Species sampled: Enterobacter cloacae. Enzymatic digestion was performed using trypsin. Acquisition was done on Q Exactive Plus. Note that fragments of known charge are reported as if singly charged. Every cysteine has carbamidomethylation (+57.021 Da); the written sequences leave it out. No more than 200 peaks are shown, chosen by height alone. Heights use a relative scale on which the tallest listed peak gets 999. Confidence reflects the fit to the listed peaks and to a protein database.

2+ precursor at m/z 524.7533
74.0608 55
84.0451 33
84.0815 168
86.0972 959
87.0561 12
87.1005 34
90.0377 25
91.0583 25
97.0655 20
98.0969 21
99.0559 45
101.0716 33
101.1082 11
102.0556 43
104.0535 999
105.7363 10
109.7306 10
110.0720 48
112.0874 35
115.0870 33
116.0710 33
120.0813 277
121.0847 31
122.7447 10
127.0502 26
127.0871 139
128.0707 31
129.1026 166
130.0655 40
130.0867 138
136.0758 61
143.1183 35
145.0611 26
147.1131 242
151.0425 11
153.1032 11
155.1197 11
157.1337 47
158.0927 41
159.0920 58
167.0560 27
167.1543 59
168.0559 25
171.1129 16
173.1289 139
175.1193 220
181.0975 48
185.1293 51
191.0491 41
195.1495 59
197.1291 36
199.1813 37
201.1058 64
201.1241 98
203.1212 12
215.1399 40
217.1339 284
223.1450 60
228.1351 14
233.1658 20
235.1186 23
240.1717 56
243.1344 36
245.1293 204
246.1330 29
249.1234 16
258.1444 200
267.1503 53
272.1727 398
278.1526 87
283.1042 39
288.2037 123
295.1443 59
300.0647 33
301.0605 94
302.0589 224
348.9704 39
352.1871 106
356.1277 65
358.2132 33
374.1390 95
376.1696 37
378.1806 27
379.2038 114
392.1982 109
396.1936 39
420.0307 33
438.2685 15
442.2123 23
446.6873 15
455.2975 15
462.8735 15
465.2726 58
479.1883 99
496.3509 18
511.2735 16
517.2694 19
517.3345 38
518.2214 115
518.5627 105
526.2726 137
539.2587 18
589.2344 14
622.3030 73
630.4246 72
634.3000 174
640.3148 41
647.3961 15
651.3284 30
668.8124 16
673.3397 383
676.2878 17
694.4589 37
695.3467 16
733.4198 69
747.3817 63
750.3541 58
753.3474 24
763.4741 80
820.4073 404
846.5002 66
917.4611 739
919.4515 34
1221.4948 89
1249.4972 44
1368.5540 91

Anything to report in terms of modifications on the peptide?
Negative.

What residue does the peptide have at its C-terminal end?
Residue: lysine (K).

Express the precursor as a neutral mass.
The m/z less the proton mass (1.00728), all multiplied by 2, is 1047.492 Da.

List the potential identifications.
MPFFFTMK (high)

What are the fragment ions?
74.0608 imm T | 84.0815 imm K-NH3 | 101.1082 imm K | 104.0535 imm M | 120.0813 imm F | 121.0847 imm F M+1 | 129.1026 y1-H2O | 130.0867 y1-NH3 | 147.1131 y1 | 201.1058 a2 | 278.1526 y2 | 376.1696 b3 | 378.1806 int FFT-H2O | 379.2038 y3 | 392.1982 int PFF | 396.1936 int FFT | 442.2123 int FFF | 640.3148 int PFFFT | 673.3397 y5 | 753.3474 b6-H2O | 820.4073 y6 | 917.4611 y7

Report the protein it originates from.
Quinone-dependent D-lactate dehydrogenase (dld, A0ABD0BRJ8), residues 337 to 344; number of other genes with the same peptide: 1.

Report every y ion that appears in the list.
y1, y2, y3, y5, y6 and y7.

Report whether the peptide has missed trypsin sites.
None.